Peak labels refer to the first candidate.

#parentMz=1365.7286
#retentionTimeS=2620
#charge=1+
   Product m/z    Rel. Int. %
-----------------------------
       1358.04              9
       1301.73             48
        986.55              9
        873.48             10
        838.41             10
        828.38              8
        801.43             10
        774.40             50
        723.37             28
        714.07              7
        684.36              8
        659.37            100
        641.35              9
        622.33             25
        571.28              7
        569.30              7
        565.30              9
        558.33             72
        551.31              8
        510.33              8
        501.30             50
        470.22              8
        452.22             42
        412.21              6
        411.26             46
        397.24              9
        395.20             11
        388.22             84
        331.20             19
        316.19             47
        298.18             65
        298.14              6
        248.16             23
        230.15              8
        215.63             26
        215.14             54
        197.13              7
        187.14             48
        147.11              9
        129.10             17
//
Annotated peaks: 147.11 is y1, 248.16 is y2, 395.20 is y3, 452.22 is y4, 565.30 is y5, 622.33 is y6, 723.37 is y7, 838.41 is y8, 215.14 is b2, 316.19 is b3, 801.43 is b8, 129.10 is y1-H2O, 230.15 is y2-H2O, 331.20 is y3-CH4SO, 388.22 is y4-CH4SO, 501.30 is y5-CH4SO, 558.33 is y6-CH4SO, 659.37 is y7-CH4SO, 774.40 is y8-CH4SO, 986.55 is y10-CH4SO, 187.14 is a2, 1301.73 is precursor-CH4SO
Matches:
- TLTIVDTGIGM[Oxidation]TK (low, 50%)
- TLTLVDTGIGM[Oxidation]TK (low, 50%)
Neutral mass: 1364.721 Da

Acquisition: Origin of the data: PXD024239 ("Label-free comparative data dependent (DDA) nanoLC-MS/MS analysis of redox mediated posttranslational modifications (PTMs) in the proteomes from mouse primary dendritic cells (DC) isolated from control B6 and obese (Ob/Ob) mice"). Organism(s): Mus musculus. The study asks whether obesity and type 2 diabetes-like metabolic conditions increase glycation, glycoxidation and carbonylation of proteins in antigen presenting cells. Dendritic cells were isolated from leptin-deficient Ob/Ob mice and age-matched C57BL/6 controls in biological triplicates, and label-free bottom-up proteomics mapped redox-mediated post-translational modifications. Enzymatic digestion was performed using trypsin. Analysis was carried out on Q Exactive HF.